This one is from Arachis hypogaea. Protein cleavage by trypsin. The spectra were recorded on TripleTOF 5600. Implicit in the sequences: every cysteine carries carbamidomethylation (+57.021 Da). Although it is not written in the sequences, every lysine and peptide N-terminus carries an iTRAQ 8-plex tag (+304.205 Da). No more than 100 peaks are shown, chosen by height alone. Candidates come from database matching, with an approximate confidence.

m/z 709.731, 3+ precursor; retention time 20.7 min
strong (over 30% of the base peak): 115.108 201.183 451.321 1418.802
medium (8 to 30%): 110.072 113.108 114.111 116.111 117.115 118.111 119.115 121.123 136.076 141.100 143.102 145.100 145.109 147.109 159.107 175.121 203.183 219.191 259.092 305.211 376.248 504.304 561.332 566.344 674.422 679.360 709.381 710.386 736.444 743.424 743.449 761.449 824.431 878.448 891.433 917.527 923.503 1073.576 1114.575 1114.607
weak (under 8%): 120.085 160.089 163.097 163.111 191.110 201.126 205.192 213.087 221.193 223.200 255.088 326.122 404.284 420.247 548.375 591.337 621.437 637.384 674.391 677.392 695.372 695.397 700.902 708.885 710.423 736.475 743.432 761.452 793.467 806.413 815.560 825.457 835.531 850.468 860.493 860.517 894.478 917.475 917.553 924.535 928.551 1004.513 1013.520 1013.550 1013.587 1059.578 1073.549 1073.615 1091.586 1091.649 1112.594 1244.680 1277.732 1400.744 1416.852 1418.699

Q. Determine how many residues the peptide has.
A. A total of 15 residues.

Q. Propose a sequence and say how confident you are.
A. {"AQGLSVGSSLVEEDK": "99%"}

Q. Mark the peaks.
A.
y1 451.32
y2 566.34
y3 695.40
y4 824.43
y5 923.50
b1 376.25
b2 504.30
b3 561.33
b4 674.42
b5 761.45
b6 860.52
b7 917.53
b9 1091.59
y3-H2O 677.39
y4-H2O 806.41
b5-H2O 743.43
b9-H2O 1073.58
reporter ion 113.11
reporter ion 114.11
reporter ion 115.11
reporter ion 116.11
reporter ion 117.12
reporter ion 118.11
reporter ion 119.12

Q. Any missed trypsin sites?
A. No site was missed.

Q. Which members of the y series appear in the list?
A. y1, y2, y3, y4 and y5.

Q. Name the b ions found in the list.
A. b1, b2, b3, b4, b5, b6, b7 and b9.

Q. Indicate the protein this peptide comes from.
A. Phosphoglycerate kinase (Ahy_B08g090730, A0A444Y0K3), residues 315 to 329; it is shared, with other genes numbering 1.